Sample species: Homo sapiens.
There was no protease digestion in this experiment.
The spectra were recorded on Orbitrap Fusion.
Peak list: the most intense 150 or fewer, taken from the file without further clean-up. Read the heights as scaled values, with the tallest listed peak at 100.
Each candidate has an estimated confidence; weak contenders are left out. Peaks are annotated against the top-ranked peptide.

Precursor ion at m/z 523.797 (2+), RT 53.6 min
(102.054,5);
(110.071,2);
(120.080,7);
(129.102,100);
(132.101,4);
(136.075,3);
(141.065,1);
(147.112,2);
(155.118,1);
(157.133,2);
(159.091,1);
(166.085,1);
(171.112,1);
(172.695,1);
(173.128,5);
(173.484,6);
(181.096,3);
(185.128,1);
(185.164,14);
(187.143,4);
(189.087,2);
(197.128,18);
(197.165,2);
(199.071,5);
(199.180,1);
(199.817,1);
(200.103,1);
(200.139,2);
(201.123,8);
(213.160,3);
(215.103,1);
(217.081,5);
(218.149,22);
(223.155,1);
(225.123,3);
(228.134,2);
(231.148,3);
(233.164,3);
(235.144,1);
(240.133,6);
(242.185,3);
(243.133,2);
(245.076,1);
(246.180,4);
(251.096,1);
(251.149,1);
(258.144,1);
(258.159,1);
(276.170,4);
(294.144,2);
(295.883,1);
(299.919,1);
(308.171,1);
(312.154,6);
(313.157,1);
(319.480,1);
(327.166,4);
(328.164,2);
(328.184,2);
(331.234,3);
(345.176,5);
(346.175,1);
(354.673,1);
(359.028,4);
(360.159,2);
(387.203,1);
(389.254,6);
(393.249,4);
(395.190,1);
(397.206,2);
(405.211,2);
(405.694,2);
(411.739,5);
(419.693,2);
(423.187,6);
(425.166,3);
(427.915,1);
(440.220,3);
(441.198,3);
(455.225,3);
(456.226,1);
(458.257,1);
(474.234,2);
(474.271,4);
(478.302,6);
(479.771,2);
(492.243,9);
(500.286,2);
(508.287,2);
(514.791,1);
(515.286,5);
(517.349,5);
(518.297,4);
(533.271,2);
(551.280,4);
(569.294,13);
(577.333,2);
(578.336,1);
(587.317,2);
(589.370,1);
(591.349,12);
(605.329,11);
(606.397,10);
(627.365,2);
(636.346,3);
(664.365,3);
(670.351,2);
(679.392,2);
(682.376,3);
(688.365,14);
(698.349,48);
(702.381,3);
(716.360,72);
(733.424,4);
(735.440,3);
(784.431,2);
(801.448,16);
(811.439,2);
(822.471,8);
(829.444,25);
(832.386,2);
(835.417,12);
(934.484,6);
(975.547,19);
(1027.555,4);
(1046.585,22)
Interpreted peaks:
ion	m/z
y2+	218.149
y3+	331.234
y4+	478.302
y5+	606.397
y6+	735.440
y7+	822.471
y7++	411.739
b2+	225.123
b3+	312.154
b4+	441.198
b5+	569.294
b6+	716.360
b7+	829.444
y2-H2O+	200.139
y2-NH3+	201.123
y5-NH3+	589.370
b3-H2O+	294.144
b4-H2O+	423.187
b5-H2O+	551.280
b6-H2O+	698.349
b7-H2O+	811.439
a2+	197.128
a6+	688.365
a7+	801.448
precursor-H2O++	514.791
precursor-NH3++	515.286
precursor+	1046.585
internal SEK-H2O	327.166
internal SEK	345.176
internal EKF-H2O	387.203
internal KFI	389.254
internal EKF	405.211
internal LSEK	458.257
internal SEKF	492.243
internal KFIK	517.349
internal EKFI	518.297
immonium E	102.054
immonium F	120.080
b3+ 13C	313.157
Peptide call: [-17.0265]-QLSEKFIKA
Estimated confidence: confident, 99%
PTMs: cyclisation to pyroglutamate on the N-terminus | Matched intensity: 51% | Cleavages seen: 6 of 8 | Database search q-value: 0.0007 | Source protein: DNA topoisomerase 2-alpha (TOP2A, P11388) | Protein positions: 393-401 | Residues the ladder does not order: Q1-L2, K8-A9